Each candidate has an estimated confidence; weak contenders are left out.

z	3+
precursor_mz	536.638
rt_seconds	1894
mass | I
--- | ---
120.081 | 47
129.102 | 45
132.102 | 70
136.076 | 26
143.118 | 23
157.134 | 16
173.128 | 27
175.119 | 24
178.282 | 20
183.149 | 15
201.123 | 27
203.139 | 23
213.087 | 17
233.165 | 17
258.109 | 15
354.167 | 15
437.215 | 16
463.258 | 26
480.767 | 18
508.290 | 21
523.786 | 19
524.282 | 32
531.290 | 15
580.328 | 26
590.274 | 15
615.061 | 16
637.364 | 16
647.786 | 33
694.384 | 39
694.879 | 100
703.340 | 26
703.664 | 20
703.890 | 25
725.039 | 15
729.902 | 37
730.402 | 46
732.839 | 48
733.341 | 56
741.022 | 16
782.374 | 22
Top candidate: QELVTKIDHILDAL
ID confidence: possible, 60%
Fragment assignments:
ion	m/z
b(12)-NH3^2+	694.88
y(1)	132.10
b(13)-NH3^2+	730.40
b(12)-H2O^2+	694.38
b(13)-H2O^2+	729.90
b(9)-NH3^2+	524.28
b(10)-H2O^2+	580.33
y(2)	203.14
b(9)-H2O^2+	523.79
b(11)-NH3^2+	637.36
b(2)	258.11
b(3)-NH3	354.17

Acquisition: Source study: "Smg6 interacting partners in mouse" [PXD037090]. Sample from Mus musculus. The sample: material: chromatoid body from testis; genotype: control (Smg6 floxed, Ngn3-Cre negative); extract: DDX4 immunoprecipitation (chromatoid body isolation). The sample was digested using trypsin. Instrument: LTQ Orbitrap Elite; fragmentation: HCD.